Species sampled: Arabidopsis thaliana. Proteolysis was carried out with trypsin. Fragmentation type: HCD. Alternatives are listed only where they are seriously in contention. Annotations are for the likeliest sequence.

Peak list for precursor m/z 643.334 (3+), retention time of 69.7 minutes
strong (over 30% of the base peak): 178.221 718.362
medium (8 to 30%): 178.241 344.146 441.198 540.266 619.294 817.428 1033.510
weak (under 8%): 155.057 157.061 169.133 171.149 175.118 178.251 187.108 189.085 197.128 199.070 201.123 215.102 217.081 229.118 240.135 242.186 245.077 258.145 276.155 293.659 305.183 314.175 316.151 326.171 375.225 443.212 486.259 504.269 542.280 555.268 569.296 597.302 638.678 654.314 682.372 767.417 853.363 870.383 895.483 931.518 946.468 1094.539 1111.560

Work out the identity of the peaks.
276.16 [y(2)] | 375.23 [y(3)] | 504.27 [y(4)] | 619.29 [y(5)] | 718.36 [y(6)] | 817.43 [y(7)] | 946.47 [y(8)] | 1033.51 [y(9)] | 242.19 [b(2)] | 682.37 [b(6)] | 895.48 [b(8)] | 1111.56 [b(10)] | 258.15 [y(2)-H2O] | 486.26 [y(4)-H2O] | 1094.54 [b(10)-NH3] | 597.30 [b(11)-NH3(2+)] | 316.15 [int SEV] | 326.17 [int PVE] | 344.15 [int VED] | 441.20 [int PVED] | 443.21 [int VEDV] | 540.27 [int PVEDV]

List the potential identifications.
LKPVEDVNSEVVDEVEK (almost certain)

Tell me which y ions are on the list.
y2, y3, y4, y5, y6, y7, y8 and y9.

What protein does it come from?
DEAD-box ATP-dependent RNA helicase 16 (RH16, Q9SW44), residues 6 to 22 (not unique: other genes encoding it, 1).